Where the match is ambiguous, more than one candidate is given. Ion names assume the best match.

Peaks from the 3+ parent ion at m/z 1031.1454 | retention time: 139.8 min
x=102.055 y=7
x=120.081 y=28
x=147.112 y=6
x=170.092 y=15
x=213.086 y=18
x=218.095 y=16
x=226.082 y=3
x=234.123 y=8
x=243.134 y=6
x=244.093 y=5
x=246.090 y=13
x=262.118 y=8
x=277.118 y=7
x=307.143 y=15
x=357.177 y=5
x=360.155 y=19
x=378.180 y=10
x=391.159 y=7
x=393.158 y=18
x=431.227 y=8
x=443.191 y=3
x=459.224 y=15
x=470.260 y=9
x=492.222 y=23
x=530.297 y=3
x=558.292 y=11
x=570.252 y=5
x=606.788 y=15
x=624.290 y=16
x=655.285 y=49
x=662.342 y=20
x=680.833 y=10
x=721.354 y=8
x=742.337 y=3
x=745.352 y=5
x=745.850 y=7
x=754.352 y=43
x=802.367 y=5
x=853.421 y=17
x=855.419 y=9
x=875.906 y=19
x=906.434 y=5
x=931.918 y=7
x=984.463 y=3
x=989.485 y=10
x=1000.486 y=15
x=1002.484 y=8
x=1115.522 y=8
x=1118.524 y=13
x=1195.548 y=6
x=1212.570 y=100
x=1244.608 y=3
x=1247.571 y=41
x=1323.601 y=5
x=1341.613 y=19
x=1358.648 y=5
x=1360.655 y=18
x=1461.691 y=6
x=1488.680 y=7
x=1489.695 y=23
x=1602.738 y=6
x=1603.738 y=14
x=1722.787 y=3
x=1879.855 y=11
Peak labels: none
Best candidate: not identified
Precursor neutral mass: 3090.414 Da

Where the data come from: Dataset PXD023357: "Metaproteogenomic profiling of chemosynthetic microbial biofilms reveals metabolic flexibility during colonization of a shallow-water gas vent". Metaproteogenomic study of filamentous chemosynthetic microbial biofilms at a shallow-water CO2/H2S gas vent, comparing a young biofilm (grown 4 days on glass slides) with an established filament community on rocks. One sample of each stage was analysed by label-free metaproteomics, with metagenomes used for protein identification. Experimental condition: organism: microbial mat metagenome (Epsilon- and Gammaproteobacteria); material: filamentous microbial biofilm; setting: shallow-water marine gas vent, about 3 m depth; extract: total protein, Laemmli buffer and urea, in-gel trypsin digest; method: label-free nanoLC-MS/MS, C18, Q Exactive HF, data-dependent acquisition. The proteins had been digested by trypsin.